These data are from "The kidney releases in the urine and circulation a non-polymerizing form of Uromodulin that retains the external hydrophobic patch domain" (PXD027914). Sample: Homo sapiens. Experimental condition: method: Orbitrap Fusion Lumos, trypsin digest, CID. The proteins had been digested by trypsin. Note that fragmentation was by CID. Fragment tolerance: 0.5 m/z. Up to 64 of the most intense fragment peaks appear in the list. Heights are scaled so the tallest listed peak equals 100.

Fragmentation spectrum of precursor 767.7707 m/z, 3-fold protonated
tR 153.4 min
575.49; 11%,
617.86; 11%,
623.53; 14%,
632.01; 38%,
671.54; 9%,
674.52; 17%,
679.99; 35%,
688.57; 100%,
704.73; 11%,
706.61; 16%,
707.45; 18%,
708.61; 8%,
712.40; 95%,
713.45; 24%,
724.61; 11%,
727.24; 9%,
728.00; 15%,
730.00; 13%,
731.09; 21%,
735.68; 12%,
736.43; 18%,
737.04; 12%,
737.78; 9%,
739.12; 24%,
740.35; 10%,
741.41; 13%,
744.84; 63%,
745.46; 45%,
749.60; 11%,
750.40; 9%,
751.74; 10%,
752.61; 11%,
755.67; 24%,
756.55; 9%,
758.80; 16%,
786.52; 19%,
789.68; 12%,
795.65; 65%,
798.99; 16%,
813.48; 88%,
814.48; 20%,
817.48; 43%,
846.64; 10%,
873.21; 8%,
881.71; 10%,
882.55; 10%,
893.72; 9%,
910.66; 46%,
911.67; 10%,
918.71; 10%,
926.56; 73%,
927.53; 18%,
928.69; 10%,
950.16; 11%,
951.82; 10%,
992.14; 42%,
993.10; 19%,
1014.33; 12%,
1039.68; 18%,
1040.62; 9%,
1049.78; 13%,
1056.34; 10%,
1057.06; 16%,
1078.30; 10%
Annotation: 712.40 y7, 813.48 y8 +T, 926.56 y9 +I, 1039.68 y10 +L, 575.49 b10(2+), 632.01 b11(2+) +L, 688.57 b12(2+) +L, 744.84 b13(2+) +I, 795.65 b14(2+) +T, 893.72 b16(2+) +PV, 950.16 b17(2+) +L, 1014.33 b18(2+) +Q, 1049.78 b19(2+) +A, 1078.30 b20(2+) +G, 713.45 y7+i, 814.48 y8+i, 927.53 y9+i, 1040.62 y10+i
Interpretation: VDHQLLWGEALLITPVLQAGK
Chance of being right: 0.99
PTMs: none; Calculated mass: 2300.2893 Da; Error: +0.4 ppm; Bond coverage: 10 of 20; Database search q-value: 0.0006; Taxon: Homo sapiens; Precursor neutral mass: 2300.290 Da; Termini: one end was not made by the enzyme; Residues whose order the peaks leave open: V1-A10, P15-V16